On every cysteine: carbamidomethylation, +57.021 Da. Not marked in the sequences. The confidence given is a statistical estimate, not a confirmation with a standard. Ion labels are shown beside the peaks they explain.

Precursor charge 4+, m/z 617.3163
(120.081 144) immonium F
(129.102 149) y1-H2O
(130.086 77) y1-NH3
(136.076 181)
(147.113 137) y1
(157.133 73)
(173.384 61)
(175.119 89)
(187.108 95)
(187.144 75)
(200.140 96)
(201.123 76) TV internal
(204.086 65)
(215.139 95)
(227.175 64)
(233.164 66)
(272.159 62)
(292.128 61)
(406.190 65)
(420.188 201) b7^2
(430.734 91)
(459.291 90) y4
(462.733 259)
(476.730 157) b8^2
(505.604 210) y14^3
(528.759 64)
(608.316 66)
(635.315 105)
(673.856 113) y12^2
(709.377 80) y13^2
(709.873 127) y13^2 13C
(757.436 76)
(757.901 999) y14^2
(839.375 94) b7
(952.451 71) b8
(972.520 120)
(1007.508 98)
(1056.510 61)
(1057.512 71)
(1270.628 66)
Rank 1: HM[Oxidation]KPAEEIPAFRPGDTVDVNVK (confidence 90%)
Molecular formula: C108H172N30O34S
Theoretical neutral mass: 2465.2373 Da
Precursor error: -0.5 ppm
Bond coverage: 6 of 21
Precursor neutral mass: 2465.236 Da
Order not shown by the fragments: H1-E7, F11-D18, V19-V21

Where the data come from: Experimental condition: organism: human gut microbiota; material: fecal microbes (stool). Digestion of the proteins employed trypsin. MS instrument: Orbitrap Fusion | fragmentation: HCD.